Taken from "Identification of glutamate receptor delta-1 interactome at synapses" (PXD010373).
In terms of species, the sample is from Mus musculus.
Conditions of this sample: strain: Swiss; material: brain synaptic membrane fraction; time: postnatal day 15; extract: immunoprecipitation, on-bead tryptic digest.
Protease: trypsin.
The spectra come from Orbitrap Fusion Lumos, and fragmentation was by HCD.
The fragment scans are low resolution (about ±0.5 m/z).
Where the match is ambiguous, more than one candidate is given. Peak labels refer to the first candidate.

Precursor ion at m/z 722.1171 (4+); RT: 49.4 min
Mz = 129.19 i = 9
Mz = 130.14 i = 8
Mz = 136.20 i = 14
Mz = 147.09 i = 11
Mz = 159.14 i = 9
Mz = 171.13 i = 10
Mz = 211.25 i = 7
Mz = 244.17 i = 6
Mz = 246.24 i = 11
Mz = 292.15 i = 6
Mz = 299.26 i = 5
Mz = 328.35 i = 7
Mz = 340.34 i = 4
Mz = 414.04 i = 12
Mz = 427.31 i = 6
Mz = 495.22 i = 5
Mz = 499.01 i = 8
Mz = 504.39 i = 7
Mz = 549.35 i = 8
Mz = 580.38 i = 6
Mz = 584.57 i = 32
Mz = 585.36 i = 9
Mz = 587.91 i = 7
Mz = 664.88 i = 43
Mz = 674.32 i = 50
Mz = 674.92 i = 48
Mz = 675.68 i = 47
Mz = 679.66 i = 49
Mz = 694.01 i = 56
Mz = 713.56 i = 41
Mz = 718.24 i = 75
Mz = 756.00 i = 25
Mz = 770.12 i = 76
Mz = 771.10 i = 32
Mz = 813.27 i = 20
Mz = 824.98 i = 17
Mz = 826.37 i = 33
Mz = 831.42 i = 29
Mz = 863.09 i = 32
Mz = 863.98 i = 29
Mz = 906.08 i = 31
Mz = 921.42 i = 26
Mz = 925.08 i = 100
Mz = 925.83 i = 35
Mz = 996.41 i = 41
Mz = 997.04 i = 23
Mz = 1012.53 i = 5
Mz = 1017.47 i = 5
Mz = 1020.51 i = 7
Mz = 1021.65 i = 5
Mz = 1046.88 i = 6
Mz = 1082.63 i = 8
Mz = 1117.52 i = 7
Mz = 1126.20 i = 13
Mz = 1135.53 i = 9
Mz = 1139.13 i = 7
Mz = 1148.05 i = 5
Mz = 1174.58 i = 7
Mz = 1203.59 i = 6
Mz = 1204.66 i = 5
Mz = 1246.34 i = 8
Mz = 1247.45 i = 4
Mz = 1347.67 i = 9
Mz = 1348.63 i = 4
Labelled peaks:
* 147.09 = y1 +K
* 246.24 = y2 +V
* 921.42 = y9
* 1020.51 = y10 +V
* 1135.53 = y11 +D
* 1347.67 = y13 +PD
* 674.32 = y13^2
* 824.98 = y23^3
* 863.09 = y24^3 +D
* 906.08 = y25^3 +Q
* 171.13 = b2 +IG
* 299.26 = b3 +Q
* 414.04 = b4 +D
* 1017.47 = b9
* 1203.59 = b11 +SV
* 770.12 = b14^2 +PTH
* 584.57 = b16^3 +PD
* 1148.05 = b22^2
* 129.19 = y1-H2O
* 1117.52 = y11-H2O
* 1139.13 = b22-H2O^2
* 1246.34 = b24-H2O^2
* 549.35 = a5
* 136.20 = imm. Y
* 1021.65 = y10 13C
* 1348.63 = y13 13C
Shortlist:
- IGQDYKGRVSVPTHPDDVGDASLTMVK: 99%
Modifications: none
Precursor mass error: +0.1 ppm
Explained intensity: 33%
Backbone bonds with an ion: 12 of 26
Taxon: Mus musculus
Neutral mass: 2884.439 Da
Residues the ladder does not order: I1-G2, Y5-V9, S10-V11, P12-H14, P15-D16, G19-S22, L23-M25